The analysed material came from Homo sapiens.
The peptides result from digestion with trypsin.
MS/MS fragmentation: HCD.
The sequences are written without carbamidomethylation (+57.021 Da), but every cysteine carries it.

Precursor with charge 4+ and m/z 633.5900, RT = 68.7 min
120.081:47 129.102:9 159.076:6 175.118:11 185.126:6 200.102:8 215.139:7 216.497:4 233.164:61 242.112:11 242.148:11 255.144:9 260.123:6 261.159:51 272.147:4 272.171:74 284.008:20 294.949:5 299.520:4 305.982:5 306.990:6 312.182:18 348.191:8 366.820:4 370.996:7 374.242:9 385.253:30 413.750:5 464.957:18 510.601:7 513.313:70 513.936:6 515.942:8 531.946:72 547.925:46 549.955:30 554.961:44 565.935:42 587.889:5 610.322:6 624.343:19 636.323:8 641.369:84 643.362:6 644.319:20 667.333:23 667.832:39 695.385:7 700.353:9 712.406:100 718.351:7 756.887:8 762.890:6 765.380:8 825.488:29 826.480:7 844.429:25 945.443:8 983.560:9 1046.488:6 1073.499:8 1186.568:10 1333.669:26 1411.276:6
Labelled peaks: 175.118 (y1) | 272.171 (y2) | 385.253 (y3) | 513.313 (y4) | 641.369 (y5) | 712.406 (y6) | 825.488 (y7) | 983.560 (y9) | 261.159 (b2) | 374.242 (b3) | 1333.669 (b12) | 667.333 (b12++) | 255.144 (y2-NH3) | 624.343 (y5-NH3) | 695.385 (y6-NH3) | 348.191 (y6-NH3++) | 844.429 (b16-H2O++) | 233.164 (a2) | 159.076 (int. TG) | 185.126 (int. LA) | 200.102 (int. AQ) | 215.139 (int. IT) | 242.112 (int. TGT-H2O) | 242.148 (int. LQ) | 260.123 (int. TGT) | 120.081 (immonium F) | 667.832 (b12++ isotope)
Top candidate: FLLQSGLKDSEDITGTLAQQLPR picked at isotope +1 (confidence 85%)
PTMs: none | Chemical formula: C111H184N30O37 | Calculated monoisotopic mass: 2529.3439 Da | Explained intensity: 61% | Cleavages seen: 11 of 22 | From protein: Ankyrin repeat domain-containing protein 16 (ANKRD16, Q6P6B7) | Position in protein: 325-347 | Protein's organism: Homo sapiens | Precursor neutral mass: 2530.331 Da (M+1 peak)